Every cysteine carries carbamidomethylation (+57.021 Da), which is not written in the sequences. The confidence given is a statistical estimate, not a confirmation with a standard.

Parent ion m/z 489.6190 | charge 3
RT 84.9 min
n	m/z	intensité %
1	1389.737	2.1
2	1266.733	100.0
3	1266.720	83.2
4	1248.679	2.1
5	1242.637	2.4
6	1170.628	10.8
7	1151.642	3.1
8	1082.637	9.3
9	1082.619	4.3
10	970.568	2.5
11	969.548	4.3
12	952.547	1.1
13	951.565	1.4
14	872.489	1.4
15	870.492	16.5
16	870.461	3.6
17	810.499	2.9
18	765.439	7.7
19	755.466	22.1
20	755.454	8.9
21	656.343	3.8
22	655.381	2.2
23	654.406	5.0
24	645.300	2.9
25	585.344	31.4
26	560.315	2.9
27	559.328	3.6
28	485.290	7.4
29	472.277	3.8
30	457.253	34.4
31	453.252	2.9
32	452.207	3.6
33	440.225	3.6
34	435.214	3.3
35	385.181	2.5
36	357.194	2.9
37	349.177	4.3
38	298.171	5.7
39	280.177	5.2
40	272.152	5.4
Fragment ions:
457.25: y(4)
585.34: y(5) +K
755.45: y(7) +GL
870.49: y(8) +D
969.55: y(9) +V
1082.64: y(10) +L
1266.72: y(12) +PS
440.23: y(4)-NH3
1151.64: y(11)-H2O
Best match: SIPSLVDGLKPGQR [very strong, 99%]
Mass error: +6.7 ppm | Backbone bonds with an ion: 7 of 13 | Residues the ladder does not order: S1-I2, P3-S4, G8-L9, P11-R14

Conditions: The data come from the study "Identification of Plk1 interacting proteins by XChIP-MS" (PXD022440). The specimen is from Xenopus laevis. Conditions of this sample: material: chromatin immunoprecipitate from sperm nuclei replicated in egg extract; extract: formaldehyde cross-linked chromatin immunoprecipitation, in-gel tryptic digest. enzyme=trypsin. Analysis was carried out on TripleTOF 4600.